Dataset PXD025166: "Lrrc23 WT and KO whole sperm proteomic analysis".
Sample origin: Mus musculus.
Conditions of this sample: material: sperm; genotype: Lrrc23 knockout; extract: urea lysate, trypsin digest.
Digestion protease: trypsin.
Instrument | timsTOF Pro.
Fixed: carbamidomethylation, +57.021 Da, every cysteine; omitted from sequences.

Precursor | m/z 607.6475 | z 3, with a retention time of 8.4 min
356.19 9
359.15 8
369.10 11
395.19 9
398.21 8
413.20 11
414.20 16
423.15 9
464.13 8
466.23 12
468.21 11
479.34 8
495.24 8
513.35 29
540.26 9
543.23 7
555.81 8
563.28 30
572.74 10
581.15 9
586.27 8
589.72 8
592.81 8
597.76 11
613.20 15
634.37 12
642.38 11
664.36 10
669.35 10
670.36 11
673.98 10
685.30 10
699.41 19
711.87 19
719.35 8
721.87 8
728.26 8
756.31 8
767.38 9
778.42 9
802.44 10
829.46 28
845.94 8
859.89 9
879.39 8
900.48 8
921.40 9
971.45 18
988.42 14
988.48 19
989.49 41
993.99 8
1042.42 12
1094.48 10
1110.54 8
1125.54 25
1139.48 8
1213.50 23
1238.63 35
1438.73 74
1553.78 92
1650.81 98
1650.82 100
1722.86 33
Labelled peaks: y4+ 513.35, y6+ +GE 699.41, y8+ +CE 988.48, y9+ +H 1125.54, y9++ 563.28, y10+ +I 1238.63, y11++ +V 669.35, y12+ +T 1438.73, y13+ +D 1553.78, y14+ +P 1650.82, y8-NH3+ 971.45, b5-H2O+ 466.23, int. PDTV 413.20
ID: VAPDTVIHCEGEPIKR (99%)
Calculated mass: 1819.9251 Da | Precursor error: -2.4 ppm | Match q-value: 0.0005 | Protein's organism: Mus musculus | Measured neutral mass: 1819.921 Da | Termini: one end was not made by the enzyme